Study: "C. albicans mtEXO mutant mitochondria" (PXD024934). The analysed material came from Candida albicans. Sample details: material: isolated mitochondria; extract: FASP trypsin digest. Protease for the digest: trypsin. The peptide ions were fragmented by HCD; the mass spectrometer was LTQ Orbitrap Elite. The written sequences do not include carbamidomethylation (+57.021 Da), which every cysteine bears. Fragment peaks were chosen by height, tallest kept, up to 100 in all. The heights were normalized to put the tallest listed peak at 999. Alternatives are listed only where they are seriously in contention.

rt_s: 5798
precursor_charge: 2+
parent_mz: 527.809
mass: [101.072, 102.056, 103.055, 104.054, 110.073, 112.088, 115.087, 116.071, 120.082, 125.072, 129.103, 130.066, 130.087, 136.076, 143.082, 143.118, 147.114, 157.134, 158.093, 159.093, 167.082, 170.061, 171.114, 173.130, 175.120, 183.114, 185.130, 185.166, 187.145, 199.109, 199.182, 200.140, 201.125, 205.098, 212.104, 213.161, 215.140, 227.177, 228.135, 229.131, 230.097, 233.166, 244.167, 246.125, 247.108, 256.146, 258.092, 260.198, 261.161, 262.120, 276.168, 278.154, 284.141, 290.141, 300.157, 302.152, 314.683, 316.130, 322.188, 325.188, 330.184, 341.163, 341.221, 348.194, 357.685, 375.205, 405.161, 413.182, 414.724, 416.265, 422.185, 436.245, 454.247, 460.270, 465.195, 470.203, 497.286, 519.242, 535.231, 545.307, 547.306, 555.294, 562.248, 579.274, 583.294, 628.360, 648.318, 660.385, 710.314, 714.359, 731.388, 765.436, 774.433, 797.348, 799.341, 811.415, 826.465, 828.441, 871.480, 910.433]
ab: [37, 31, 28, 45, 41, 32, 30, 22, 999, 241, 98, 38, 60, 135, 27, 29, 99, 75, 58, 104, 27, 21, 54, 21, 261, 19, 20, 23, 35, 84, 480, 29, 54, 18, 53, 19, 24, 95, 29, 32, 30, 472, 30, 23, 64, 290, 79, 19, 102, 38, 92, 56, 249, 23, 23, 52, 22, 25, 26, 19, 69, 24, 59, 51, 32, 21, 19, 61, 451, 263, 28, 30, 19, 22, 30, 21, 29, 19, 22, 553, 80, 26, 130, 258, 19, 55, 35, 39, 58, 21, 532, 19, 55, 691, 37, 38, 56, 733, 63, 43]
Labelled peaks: [(175.120, "y1 +R"), (416.265, "y4 +GLA"), (545.307, "y5 +E"), (731.388, "y6 +W"), (828.441, "y7 +P"), (414.724, "y7++"), (227.177, "b2 +II"), (158.093, "y1-NH3"), (229.131, "y2-NH3"), (714.359, "y6-NH3"), (357.685, "y6-NH3++"), (811.415, "y7-NH3"), (199.182, "a2"), (300.157, "EGL internal"), (413.182, "PWE internal"), (470.203, "PWEG internal"), (583.294, "PWEGL internal"), (102.056, "E immonium"), (112.088, "R-NH3 immonium"), (159.093, "W immonium")]
First choice: IIPWEGLAR
Match probability: 99%
Lower-ranked matches: -
PTMs: none | Chemical formula: C50H79N13O12 | Calculated monoisotopic mass: 1053.5971 Da | Matched intensity: 38% | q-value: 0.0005 | Precursor neutral mass: 1053.603 Da | Order taken from the database: G6-A8